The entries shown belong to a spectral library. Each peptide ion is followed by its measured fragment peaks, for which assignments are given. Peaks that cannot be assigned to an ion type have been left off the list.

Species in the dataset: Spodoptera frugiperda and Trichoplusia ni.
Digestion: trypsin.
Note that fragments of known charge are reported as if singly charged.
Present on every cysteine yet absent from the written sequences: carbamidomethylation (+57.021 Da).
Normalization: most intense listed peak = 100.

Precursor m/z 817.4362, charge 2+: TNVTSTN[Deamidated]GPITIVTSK
188.102 [3] <a2>
198.086 [3] <b2-H2O>
199.072 [4] <b2-NH3>
201.124 [16] <internal VT>
216.098 [100] <b2>
234.146 [6] <y2>
315.166 [21] <b3>
335.195 [13] <y3>
399.191 [4] <b4-NH3>
416.212 [4] <b4>
434.261 [23] <y4>
485.236 [4] <b5-H2O>
547.346 [4] <y5>
648.393 [13] <y6>
858.536 [7] <y8>
915.554 [35] <y9>
1030.577 [40] <y10>
1131.628 [18] <y11>
1200.629 [4] <b12>
1218.657 [18] <y12>
1319.716 [23] <y13>
Probability correct: 99%

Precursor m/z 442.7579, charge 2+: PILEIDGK
129.103 [20] <y1-H2O>
130.086 [8] <y1-NH3>
147.113 [15] <y1>
183.149 [100] <a2>
186.124 [8] <y2-H2O>
204.135 [47] <y2>
211.144 [39] <b2>
215.139 [9] <internal LE-CO>
227.176 [3] <internal IL>
243.134 [13] <internal LE>
319.161 [35] <y3>
324.230 [4] <b3>
356.219 [3] <internal ILE>
414.234 [3] <y4-H2O>
432.246 [22] <y4>
453.276 [4] <b4>
543.280 [8] <y5-H2O>
561.291 [25] <y5>
674.373 [87] <y6>
787.458 [39] <y7>
Probability correct: 99%

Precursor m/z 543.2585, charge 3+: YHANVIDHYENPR
136.076 [16] <Imm-Y>
186.087 [17] <internal AN>
209.103 [6] <internal HA>
253.092 [2] <internal DH>
255.146 [2] <y2-NH3>
272.172 [7] <y2>
273.135 [22] <a2>
285.156 [13] <internal ANV>
301.130 [57] <b2>
372.167 [7] <b3>
386.216 [8] <y3>
465.705 [6] <y7 2+>
486.211 [3] <b4>
513.248 [3] <y8-H2O 2+>
515.258 [26] <y4>
571.786 [8] <y9 2+>
585.280 [13] <b5>
620.294 [3] <y10-NH3 2+>
678.320 [56] <y5>
813.390 [17] <b7>
815.379 [54] <y6>
930.407 [44] <y7>
1043.487 [28] <y8>
1256.597 [14] <y10>
1327.640 [82] <y11>
1446.685 [13] <y12-H2O>
1464.699 [100] <y12>
1627.757 [51] <parent>
Probability correct: 99%

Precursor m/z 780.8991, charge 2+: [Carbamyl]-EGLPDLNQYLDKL
145.061 [3] <a1>
173.057 [20] <b1>
230.077 [61] <b2>
260.196 [4] <y2>
315.168 [14] <a3>
326.169 [4] <internal LPD>
375.224 [3] <y3>
440.215 [5] <b4>
488.304 [3] <y4>
568.273 [5] <internal PDLNQ>
1006.562 [11] <y8>
1121.581 [5] <y9>
1201.615 [5] <y10-NH3>
1218.639 [100] <y10>
Probability correct: 90%